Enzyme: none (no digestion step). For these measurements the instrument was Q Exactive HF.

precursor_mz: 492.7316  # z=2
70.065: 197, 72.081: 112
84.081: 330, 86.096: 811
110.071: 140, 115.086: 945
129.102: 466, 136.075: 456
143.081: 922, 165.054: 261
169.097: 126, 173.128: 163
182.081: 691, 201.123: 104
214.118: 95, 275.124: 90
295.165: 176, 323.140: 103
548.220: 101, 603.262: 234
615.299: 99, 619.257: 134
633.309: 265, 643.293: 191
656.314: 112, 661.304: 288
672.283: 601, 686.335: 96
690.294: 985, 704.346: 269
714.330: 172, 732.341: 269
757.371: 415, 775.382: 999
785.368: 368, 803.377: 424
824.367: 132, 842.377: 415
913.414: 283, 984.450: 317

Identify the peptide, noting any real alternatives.
AAADHHSLY (prob. 0.99)

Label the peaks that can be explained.
182.081 [y(1)]; 295.165 [y(2)]; 656.314 [y(5)]; 842.377 [y(7)]; 913.414 [y(8)]; 143.081 [b(2)]; 214.118 [b(3)]; 603.262 [b(6)]; 690.294 [b(7)]; 803.377 [b(8)]; 824.367 [y(7)-H2O]; 672.283 [b(7)-H2O]; 785.368 [b(8)-H2O]; 115.086 [a(2)]; 775.382 [a(8)]; 984.450 [parent]; 173.128 [internal SL-CO]; 201.123 [internal SL]; 275.124 [internal HH]; 86.096 [imm(L/I)]; 110.071 [imm(H)]; 136.075 [imm(Y)]

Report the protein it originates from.
Transcription factor SOX-4 (SOX4, Q06945, Homo sapiens), residues 252 to 260.